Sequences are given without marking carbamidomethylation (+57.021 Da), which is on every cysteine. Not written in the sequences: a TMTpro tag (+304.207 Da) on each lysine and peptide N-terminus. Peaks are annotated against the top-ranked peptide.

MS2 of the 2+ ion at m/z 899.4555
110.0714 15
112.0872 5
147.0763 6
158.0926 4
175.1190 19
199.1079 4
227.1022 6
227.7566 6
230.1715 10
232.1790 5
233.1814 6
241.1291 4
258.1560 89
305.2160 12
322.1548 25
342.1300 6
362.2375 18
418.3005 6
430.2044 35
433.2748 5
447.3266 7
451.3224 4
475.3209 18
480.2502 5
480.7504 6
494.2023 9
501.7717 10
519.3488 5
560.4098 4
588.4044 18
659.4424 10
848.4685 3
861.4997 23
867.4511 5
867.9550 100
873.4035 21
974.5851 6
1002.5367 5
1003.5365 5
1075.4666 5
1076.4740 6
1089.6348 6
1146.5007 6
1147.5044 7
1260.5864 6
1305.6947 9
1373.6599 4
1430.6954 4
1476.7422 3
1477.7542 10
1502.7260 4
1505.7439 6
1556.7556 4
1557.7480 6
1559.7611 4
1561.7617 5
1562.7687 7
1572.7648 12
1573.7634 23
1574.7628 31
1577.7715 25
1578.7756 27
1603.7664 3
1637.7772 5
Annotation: {"y1": 175.1190, "y2": 322.1548, "y4": 494.2023, "b1": 362.2375, "b2": 475.3209, "b3": 588.4044, "b4": 659.4424, "b6": 861.4997, "b7": 974.5851, "b12": 1476.7422, "y1-NH3": 158.0926, "y2-CH4SO": 258.1560, "y4-CH4SO": 430.2044, "y8-CH4SO": 873.4035, "y10-CH4SO": 1075.4666, "y11-CH4SO": 1146.5007, "a2": 447.3266, "a3": 560.4098, "precursor-CH4SO^2": 867.4511, "imm. R-NH3": 112.0872, "cleaved tag": 305.2160, "y10-CH4SO+i": 1076.4740, "y11-CH4SO+i": 1147.5044}
Top hit: GLLASDLNTDGDM(+15.99)R
Confidence in the match: 0.99
Chemical formula: C67[13C]7H125N19[15N]2O28S; Precursor error: +3.6 ppm; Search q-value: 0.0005; Measured neutral mass: 1796.896 Da

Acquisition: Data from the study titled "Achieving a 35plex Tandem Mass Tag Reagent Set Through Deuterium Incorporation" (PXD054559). Organism of origin: Homo sapiens. Sample details: material: cells. Digestion of the proteins employed trypsin. Method used for fragmentation: HCD.